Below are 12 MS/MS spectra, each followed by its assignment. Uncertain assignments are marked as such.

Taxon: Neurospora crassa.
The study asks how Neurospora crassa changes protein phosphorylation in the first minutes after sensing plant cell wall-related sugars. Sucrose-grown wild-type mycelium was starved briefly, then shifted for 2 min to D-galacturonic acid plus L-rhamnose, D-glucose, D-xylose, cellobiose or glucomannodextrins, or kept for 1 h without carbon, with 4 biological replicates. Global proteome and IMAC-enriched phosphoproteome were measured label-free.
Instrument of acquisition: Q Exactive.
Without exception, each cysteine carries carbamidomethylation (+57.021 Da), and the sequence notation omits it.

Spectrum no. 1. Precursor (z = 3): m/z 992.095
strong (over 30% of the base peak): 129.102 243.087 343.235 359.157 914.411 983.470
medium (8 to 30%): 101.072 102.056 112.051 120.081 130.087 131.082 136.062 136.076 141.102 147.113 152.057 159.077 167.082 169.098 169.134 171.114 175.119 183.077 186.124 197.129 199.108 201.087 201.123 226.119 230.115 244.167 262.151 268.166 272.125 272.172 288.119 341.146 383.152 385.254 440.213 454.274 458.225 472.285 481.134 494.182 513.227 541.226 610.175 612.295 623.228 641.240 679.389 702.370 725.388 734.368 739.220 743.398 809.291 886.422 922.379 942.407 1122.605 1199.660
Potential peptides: unassigned

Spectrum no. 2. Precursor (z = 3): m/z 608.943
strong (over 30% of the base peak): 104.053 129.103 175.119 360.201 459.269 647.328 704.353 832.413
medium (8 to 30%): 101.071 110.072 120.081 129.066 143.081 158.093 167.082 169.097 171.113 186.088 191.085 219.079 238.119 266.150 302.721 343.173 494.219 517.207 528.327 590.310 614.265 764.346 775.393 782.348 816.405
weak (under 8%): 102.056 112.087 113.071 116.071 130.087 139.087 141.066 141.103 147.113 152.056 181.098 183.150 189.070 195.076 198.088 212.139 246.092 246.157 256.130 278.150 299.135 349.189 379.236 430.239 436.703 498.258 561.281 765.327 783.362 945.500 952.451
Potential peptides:
  SMTNT(+79.97)PPALGAGGMVNAR 0.90
  SMT(+79.97)NTPPALGAGGMVNAR 0.05
Positional isomers that this scan does not fully resolve.
Calculated monoisotopic mass: 1823.8060 Da
Fragment matches under the best match:
internal GA-CO: 101.071
M immonium: 104.053
R-NH3 immonium: 112.087
internal GA: 129.066
internal PA-CO: 141.103
y1-NH3+: 158.093
internal PA: 169.097
internal LG: 171.113
y1+: 175.119
internal NA: 186.088
internal GM: 189.070
a2+: 191.085
b2+: 219.079
internal GGM: 246.092
y2+: 246.157
internal PPA: 266.150
y3-NH3+: 343.173
y3+: 360.201
internal PPAL: 379.236
y4+: 459.269
b5-H3PO4+: 517.207
y5+: 590.310
b6-H3PO4+: 614.265
y6+: 647.328
y7+: 704.353
y8+: 775.393
b8-H3PO4+: 782.348
b8-H3PO4+ isotope: 783.362
y9+: 832.413
y10+: 945.500
b10-H3PO4+: 952.451

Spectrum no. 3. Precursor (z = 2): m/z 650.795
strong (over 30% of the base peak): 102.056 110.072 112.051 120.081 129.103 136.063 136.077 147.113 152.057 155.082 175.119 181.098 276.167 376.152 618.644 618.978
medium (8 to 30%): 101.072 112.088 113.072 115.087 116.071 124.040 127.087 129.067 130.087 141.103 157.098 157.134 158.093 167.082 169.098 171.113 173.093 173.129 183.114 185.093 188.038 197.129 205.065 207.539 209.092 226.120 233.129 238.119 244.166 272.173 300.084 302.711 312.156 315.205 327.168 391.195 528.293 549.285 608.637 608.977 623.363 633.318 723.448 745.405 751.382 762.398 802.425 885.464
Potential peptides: unidentified

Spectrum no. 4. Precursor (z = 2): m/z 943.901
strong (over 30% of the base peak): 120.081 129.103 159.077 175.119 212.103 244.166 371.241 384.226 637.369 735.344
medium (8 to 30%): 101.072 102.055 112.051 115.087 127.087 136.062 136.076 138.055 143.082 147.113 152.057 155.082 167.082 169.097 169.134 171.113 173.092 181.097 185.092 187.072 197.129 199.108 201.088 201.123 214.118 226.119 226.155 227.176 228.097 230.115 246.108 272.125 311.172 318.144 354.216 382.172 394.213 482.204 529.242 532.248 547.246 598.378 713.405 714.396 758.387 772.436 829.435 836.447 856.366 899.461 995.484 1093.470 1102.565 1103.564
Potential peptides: unidentified

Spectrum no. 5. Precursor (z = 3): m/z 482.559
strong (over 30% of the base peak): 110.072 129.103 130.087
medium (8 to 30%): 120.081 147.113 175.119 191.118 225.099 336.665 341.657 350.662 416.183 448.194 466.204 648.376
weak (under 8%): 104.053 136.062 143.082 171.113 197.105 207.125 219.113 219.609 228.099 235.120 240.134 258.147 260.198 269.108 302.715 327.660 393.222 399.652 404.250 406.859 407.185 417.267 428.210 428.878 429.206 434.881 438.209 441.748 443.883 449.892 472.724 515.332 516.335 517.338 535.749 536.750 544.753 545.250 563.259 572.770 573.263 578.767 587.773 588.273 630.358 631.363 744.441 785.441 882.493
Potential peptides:
  HSAST(+79.97)PHMLSGLK 0.55
  HSAS(+79.97)TPHMLSGLK 0.40
Positional isomers that this scan does not fully resolve.
Fragment matches under the best match:
M immonium: 104.053
H immonium: 110.072
y1-H2O+: 129.103
y1-NH3+: 130.087
y1+: 147.113
internal GL: 171.113
a2+: 197.105
internal PH-CO: 207.125
b2+: 225.099
internal PH: 235.120
internal LSG-H2O: 240.134
internal LSG: 258.147
y2+: 260.198
internal HM: 269.108
b7-H3PO4++: 350.662
y7++: 393.222
b7++: 399.652
y4+: 404.250
b8-H3PO4++: 416.183
y8++: 441.748
b5-H3PO4+: 466.204
b9-H3PO4++: 472.724
y5+: 517.338
b11-H3PO4++: 544.753
b6-H3PO4+: 563.259
y6-H2O+: 630.358
y6+: 648.376
y7+: 785.441
y8+: 882.493

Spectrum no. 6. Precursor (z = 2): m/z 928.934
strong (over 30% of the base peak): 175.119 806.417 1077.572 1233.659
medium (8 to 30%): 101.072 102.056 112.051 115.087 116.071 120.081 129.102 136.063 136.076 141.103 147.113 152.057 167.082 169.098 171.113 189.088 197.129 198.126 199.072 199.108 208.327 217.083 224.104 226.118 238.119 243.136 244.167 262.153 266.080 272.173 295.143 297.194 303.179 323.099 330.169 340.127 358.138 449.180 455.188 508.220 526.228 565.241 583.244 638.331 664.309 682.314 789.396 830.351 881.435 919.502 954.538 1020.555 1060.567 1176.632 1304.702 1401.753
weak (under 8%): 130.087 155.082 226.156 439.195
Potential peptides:
  SGSGS(+79.97)PAGVGTLPATQFSR 0.80
  S(+79.97)GSGSPAGVGTLPATQFSR 0.10
  SGS(+79.97)GSPAGVGTLPATQFSR 0.05
Positional isomers that this scan does not fully resolve.
Fragment matches under the best match:
Q immonium: 101.072
F immonium: 120.081
internal PA-CO: 141.103
internal PA: 169.098
y1+: 175.119
internal PAG: 226.118
y2+: 262.153
b5-H3PO4+: 358.138
b6-H3PO4+: 455.188
b7-H3PO4+: 526.228
b8-H3PO4+: 583.244
y5+: 638.331
b9-H3PO4+: 682.314
y7-NH3+: 789.396
y7+: 806.417
y8+: 919.502
y9+: 1020.555
y10+: 1077.572
y11+: 1176.632
y12+: 1233.659
y13+: 1304.702
y14+: 1401.753

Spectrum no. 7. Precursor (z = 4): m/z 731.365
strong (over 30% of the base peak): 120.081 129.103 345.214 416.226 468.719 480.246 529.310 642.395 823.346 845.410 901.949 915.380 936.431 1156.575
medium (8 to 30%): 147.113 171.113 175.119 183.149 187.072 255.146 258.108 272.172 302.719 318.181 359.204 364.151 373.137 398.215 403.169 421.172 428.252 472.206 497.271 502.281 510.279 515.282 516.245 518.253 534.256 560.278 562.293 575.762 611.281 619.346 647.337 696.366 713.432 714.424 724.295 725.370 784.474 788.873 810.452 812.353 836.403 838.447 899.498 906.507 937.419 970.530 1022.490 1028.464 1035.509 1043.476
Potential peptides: unassigned

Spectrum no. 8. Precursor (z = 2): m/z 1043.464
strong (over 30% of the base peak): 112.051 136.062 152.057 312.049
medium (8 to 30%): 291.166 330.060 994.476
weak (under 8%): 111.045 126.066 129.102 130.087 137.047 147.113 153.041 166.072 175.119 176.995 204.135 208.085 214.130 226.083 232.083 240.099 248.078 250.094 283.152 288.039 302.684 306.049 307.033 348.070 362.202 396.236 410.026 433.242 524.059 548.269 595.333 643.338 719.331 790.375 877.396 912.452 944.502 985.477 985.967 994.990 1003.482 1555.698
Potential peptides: unidentified

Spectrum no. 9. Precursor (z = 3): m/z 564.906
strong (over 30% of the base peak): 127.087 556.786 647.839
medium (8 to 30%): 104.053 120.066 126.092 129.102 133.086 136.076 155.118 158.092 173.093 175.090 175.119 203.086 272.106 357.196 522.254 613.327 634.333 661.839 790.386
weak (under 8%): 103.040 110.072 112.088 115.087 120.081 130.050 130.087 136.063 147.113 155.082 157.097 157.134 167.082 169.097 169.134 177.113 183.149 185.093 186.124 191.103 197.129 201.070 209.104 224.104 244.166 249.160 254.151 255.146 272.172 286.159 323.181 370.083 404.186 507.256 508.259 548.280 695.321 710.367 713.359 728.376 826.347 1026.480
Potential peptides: not identified

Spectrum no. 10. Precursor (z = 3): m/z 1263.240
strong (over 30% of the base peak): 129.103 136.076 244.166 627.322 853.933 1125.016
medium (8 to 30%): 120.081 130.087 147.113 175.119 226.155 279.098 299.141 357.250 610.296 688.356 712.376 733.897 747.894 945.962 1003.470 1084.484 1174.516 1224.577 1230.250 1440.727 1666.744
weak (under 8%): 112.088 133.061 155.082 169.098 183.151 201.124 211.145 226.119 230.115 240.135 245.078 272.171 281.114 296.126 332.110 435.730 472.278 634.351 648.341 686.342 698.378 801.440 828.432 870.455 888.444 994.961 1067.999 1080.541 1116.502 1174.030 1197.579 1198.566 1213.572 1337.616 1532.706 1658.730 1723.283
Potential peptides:
  RGIGAGDSRPGASLGAAPDS(+79.97)DDENPPTESQLSEDLPK with an M+1 precursor 0.95
Calculated monoisotopic mass: 3785.7017 Da
Fragment matches:
R-NH3 immonium: 112.088
y1-H2O+: 129.103
y1-NH3+: 130.087
y1+: 147.113
internal PG: 155.082
internal AP: 169.098
internal LP-CO: 183.151
internal SL: 201.124
internal LP: 211.145
internal PGA: 226.119
y2-H2O+: 226.155
internal AAP: 240.135
y2+: 244.166
internal DE: 245.078
internal SED: 332.110
y3+: 357.250
b9++: 435.730
y4+: 472.278
b7-NH3+: 610.296
b7+: 627.322
b14++: 648.341
y6+: 688.356
b16++: 712.376
b17++: 747.894
y7+: 801.440
b19++: 853.933
b9+: 870.455
b20-H3PO4++: 888.444
b21-H3PO4++: 945.962
b22-H3PO4++: 1003.470
b23-H3PO4++: 1067.999
b24-H3PO4++: 1125.016
precursor-H3PO4+++: 1230.250
y13+: 1440.727
y32++: 1666.744
b35-H3PO4++: 1723.283

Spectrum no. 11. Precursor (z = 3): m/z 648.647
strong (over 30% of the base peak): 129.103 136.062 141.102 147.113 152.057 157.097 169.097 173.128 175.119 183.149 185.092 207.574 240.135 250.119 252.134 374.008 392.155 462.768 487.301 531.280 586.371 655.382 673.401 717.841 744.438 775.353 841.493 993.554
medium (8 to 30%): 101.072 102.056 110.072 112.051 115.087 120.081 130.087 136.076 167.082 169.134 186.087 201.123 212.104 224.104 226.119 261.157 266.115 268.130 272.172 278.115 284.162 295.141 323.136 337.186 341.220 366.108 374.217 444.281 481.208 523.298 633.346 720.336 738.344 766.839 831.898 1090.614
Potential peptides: not identified

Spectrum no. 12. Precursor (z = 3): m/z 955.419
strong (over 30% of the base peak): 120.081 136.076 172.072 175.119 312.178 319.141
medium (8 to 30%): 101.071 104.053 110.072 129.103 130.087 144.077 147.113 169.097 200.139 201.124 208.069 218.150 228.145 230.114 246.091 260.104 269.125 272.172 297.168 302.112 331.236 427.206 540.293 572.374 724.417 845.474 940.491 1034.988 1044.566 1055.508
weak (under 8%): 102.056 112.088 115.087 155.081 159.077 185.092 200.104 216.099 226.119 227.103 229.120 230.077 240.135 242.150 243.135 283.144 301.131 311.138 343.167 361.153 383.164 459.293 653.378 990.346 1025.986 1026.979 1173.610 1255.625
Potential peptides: unassigned